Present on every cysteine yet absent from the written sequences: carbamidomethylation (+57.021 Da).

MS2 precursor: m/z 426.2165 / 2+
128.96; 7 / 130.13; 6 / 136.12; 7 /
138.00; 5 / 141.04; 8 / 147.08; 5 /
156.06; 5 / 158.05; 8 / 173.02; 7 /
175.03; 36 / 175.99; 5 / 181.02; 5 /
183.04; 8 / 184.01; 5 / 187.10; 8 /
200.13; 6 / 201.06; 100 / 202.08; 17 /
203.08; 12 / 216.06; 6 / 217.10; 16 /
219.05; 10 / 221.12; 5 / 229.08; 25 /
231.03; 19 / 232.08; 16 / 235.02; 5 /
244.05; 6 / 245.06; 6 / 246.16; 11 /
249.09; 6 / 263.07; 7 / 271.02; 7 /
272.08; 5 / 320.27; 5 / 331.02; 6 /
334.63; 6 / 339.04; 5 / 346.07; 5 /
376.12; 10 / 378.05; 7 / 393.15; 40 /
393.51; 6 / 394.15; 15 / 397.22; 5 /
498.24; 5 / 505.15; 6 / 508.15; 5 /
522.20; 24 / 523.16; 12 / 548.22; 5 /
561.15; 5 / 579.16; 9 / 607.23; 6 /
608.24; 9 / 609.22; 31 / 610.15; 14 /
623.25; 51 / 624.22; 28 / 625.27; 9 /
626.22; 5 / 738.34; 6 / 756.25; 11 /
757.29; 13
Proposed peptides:
1. DLTEFAR	98%
Modified residues: none; Precursor mass error: -0.0 ppm; Share of listed intensity explained: 40%; Backbone bonds with an ion: 5 of 6; Protein: Chaperone protein ClpB (clpB, Q118T1); Protein positions: 169-175; Observed mass: 850.418 Da
Labelled peaks:
- 201.06: a2
- 623.25: y5
- 393.15: y3
- 175.03: y1
- 229.08: b2
- 522.20: y4
- 246.16: y2
- 376.12: y3-17
- 158.05: y1-17
- 505.15: y4-17

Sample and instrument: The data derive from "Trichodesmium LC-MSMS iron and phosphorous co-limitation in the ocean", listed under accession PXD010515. Species: Trichodesmium erythraeum IMS101. Sample details: strain: IMS101. Protease: trypsin. Note that the instrument was Orbitrap Fusion. Fragment masses are of low resolution, good to about 0.5 m/z.